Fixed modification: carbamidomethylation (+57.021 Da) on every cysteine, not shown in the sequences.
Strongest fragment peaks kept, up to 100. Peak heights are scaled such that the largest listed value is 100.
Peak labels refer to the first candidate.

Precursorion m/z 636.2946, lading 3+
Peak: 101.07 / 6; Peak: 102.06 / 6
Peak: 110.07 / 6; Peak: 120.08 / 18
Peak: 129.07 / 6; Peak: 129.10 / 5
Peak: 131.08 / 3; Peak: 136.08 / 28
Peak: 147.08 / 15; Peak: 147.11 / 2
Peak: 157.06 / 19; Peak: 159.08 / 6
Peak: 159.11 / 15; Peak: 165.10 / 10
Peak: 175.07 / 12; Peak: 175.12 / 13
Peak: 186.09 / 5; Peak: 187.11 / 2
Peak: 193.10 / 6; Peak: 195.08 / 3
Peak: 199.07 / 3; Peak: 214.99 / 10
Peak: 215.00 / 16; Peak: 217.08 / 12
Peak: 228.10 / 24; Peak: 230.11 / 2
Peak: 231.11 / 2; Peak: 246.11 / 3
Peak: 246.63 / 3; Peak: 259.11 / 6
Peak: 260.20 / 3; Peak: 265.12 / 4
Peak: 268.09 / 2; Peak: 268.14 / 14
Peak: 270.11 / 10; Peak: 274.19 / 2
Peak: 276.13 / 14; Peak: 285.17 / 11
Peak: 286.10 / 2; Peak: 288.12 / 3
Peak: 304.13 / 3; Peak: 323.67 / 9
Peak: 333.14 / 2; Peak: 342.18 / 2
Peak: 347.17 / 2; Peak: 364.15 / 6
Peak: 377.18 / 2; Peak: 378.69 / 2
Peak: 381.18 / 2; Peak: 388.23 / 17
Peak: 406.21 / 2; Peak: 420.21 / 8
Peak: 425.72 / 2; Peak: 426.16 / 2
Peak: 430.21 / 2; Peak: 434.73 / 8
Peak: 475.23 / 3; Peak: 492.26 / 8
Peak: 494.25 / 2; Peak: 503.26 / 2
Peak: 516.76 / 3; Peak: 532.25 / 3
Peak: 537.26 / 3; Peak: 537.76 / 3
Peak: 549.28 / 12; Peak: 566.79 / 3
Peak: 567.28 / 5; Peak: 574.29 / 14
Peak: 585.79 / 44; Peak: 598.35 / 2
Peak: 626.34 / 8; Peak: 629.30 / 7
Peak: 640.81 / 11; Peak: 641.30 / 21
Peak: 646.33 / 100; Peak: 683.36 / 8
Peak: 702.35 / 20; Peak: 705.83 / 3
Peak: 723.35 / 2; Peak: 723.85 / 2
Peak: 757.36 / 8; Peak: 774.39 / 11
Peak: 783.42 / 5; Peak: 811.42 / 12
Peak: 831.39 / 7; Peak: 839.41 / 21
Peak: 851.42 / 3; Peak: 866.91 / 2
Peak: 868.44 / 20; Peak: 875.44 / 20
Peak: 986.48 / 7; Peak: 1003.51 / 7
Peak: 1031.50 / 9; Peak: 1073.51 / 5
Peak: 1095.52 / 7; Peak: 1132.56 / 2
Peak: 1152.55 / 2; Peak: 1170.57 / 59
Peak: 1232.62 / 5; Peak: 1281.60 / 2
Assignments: 175.12 [y1 +R], 274.19 [y2 +V], 388.23 [y3 +N], 503.26 [y4 +D], 574.29 [y5 +A], 702.35 [y6 +Q], 839.41 [y7 +H], 420.21 [y7 2+], 986.48 [y8 +F], 1073.51 [y9 +S], 537.26 [y9 2+], 1170.57 [y10 +P], 585.79 [y10 2+], 723.35 [y12 2+ +FQ], 831.39 [y14 2+ +SE], 866.91 [y15 2+ +A], 175.07 [b2 +SS], 246.11 [b3 +A], 333.14 [b4 +S], 1152.55 [y10-H2O], 1281.60 [y11-NH3], 640.81 [y11-H2O 2+], 641.30 [y11-NH3 2+], 157.06 [b2-H2O], 228.10 [b3-H2O], 147.08 [a2], 270.11 [internal-ASE-H2O], 288.12 [internal-ASE], 364.15 [internal-SEF], 101.07 [imm(Q)], 102.06 [imm(E)], 110.07 [imm(H)], 120.08 [imm(F)], 537.76 [y9 2+ isotope], 723.85 [y12 2+ isotope]
Leading candidate: SSASEFQPSFHQADNVR
Probability correct: 99%
Runners-up: none in contention
PTMs: none
Formula: C81H119N25O29
Calculated mass: 1905.8606 Da
Bond coverage: 14 of 16
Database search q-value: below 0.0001
Source protein: CREB-regulated transcription coactivator 3 (CRTC3, Q6UUV7)
Position in protein: 71-87
Protein's organism: Homo sapiens
Neutral mass: 1905.862 Da

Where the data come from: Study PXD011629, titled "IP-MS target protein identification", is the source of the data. Recorded for this sample: material: SDS-PAGE gel band of immunoprecipitate; treatment: immunoprecipitation with monoclonal antibody; extract: antibody pull-down, in-gel digest. Digestion was done with trypsin. MS2 fragmentation method: HCD.